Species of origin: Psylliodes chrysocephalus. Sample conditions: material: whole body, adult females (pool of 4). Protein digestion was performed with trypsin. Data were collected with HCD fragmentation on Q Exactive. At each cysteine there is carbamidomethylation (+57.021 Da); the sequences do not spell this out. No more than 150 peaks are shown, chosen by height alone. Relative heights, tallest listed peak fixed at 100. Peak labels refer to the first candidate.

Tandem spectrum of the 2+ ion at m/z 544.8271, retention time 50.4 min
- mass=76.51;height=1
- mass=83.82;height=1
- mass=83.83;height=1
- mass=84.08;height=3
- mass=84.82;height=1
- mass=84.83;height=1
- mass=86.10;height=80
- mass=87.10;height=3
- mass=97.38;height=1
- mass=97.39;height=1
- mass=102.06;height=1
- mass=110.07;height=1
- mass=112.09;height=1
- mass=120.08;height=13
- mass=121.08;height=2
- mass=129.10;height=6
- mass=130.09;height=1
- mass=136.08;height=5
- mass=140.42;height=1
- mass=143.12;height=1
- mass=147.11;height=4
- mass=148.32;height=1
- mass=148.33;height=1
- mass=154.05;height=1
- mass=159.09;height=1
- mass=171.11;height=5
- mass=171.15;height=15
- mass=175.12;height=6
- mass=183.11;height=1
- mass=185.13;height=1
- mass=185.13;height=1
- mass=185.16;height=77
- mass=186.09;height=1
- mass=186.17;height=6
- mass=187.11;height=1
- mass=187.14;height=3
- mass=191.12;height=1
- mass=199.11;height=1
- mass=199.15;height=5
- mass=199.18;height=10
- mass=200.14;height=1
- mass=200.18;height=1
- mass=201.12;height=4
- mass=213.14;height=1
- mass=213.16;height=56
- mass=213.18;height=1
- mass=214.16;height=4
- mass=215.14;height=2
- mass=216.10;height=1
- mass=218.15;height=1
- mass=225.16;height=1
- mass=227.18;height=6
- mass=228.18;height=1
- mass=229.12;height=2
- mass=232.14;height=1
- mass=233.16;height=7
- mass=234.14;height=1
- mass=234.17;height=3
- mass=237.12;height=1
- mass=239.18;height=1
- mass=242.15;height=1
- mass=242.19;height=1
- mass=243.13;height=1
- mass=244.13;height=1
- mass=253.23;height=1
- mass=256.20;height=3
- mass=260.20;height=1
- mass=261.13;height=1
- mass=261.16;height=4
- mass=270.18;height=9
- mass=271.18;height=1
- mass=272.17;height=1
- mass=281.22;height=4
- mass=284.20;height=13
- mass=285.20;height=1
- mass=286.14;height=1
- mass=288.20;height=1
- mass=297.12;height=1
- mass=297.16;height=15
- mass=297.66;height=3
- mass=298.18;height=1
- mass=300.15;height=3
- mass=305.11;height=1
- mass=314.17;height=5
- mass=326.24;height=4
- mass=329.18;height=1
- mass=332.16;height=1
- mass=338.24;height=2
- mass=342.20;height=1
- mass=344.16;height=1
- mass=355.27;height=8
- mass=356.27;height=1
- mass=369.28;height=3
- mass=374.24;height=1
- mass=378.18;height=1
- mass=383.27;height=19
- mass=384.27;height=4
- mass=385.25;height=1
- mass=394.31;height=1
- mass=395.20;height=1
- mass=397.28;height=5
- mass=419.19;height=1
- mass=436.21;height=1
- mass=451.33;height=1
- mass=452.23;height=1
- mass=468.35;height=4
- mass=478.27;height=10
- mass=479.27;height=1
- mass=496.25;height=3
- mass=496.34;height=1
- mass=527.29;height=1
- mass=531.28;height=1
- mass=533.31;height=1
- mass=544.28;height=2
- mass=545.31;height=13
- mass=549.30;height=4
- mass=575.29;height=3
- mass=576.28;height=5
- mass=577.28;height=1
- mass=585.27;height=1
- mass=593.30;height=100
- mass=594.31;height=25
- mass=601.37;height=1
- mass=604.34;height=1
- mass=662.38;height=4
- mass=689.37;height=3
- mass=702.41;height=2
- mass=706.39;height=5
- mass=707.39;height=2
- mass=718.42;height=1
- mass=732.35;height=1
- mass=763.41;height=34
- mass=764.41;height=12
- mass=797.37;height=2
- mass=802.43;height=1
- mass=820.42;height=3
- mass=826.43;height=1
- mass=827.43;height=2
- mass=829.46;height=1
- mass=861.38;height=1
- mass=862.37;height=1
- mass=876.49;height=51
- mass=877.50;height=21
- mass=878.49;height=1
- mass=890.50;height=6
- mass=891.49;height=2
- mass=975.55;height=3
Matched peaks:
* 175.12 = y(1)
* 232.14 = y(2)
* 395.20 = y(3)
* 496.25 = y(4)
* 593.30 = y(5)
* 297.16 = y(5)++
* 706.39 = y(6)
* 763.41 = y(7)
* 876.49 = y(8)
* 975.55 = y(9)
* 213.16 = b(2)
* 326.24 = b(3)
* 383.27 = b(4)
* 378.18 = y(3)-NH3
* 575.29 = y(5)-H2O
* 576.28 = y(5)-NH3
* 689.37 = y(6)-NH3
* 185.16 = a(2)
* 355.27 = a(4)
* 143.12 = internal-LG-CO
* 171.11 = internal-LG
* 199.11 = internal-PT
* 270.18 = internal-VLG
* 284.20 = internal-LGI
* 419.19 = internal-PTYG
* 86.10 = L/I immonium
* 112.09 = R-NH3 immonium
* 136.08 = Y immonium
* 87.10 = L/I immonium 13C
* 186.17 = a(2) 13C
* 214.16 = b(2) 13C
* 285.20 = internal-LGI 13C
* 297.66 = y(5)++ 13C
* 356.27 = a(4) 13C
* 384.27 = b(4) 13C
* 577.28 = y(5)-NH3 13C
* 594.31 = y(5) 13C
* 764.41 = y(7) 13C
* 877.50 = y(8) 13C
* 878.49 = y(8) 13C2
Best match: LVLGIPTYGR, 0.99
Theoretical neutral mass: 1087.6390 Da
Share of listed intensity explained: 72%
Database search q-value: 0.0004
Precursor neutral mass: 1087.640 Da